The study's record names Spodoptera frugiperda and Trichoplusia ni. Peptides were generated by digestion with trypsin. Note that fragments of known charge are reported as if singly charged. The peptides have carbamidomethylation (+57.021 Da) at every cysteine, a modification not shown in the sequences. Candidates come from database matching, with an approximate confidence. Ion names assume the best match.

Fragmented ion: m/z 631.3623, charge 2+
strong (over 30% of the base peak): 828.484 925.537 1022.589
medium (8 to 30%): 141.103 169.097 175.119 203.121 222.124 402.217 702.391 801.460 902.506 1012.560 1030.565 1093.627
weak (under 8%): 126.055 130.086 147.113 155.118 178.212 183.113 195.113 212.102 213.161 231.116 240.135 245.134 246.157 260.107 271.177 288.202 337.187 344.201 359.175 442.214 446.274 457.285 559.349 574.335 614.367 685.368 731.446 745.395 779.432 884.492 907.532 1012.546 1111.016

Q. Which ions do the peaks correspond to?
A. 1022.589 (y10); 925.537 (y9); 828.484 (y8); 1093.627 (y11); 169.097 (b2); 141.103 (a2); 222.124 (b3-H2O); 559.349 (y5); 240.135 (b3); 147.113 (y1); 337.187 (b4); 195.113 (PP internal); 907.532 (y9-H2O); 685.368 (b8-H2O); 130.086 (y1-NH3)

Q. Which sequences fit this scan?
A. APAPPPTAPTTIK - 0.99

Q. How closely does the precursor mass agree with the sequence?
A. Theory gives m/z 631.3612; the error is then +1.8 ppm.

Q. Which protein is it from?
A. Tight junction protein ZO-1 isoform X1 (LOC118277837, A0A9R0DGR8, Spodoptera frugiperda), residues 263 to 275 (other genes whose proteins hold it: 2).